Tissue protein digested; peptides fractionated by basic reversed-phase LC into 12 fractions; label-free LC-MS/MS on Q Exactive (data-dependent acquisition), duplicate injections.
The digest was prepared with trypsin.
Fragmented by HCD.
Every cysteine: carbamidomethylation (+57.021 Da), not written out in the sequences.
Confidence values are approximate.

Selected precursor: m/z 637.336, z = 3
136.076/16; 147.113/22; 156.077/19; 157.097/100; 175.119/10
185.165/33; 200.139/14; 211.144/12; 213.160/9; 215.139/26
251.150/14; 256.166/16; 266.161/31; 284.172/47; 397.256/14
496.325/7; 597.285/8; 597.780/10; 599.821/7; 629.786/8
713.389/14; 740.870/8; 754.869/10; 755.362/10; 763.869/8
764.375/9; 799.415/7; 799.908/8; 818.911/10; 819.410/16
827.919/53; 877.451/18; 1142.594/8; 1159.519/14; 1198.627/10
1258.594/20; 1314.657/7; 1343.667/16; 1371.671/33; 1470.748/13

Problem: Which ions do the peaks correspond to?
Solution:
- y1, 147.113
- b1, 157.097
- internal-VL-CO, 185.165
- internal-VL, 213.160
- internal-LH, 251.150
- b2, 256.166
- y2-H2O, 266.161
- y2, 284.172
- y3, 397.256
- y4, 496.325
- y10++, 599.821
- y12++, 713.389
- y14++, 799.415
- y15-H2O++, 818.911
- y15-NH3++, 819.410
- y15++, 827.919
- y16++, 877.451
- y10, 1198.627

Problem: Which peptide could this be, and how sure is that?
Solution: (carb)-LVGGDNLCSGRLEVLHK (prob. 0.99)

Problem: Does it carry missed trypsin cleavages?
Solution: Yes: after R11 (1 in all).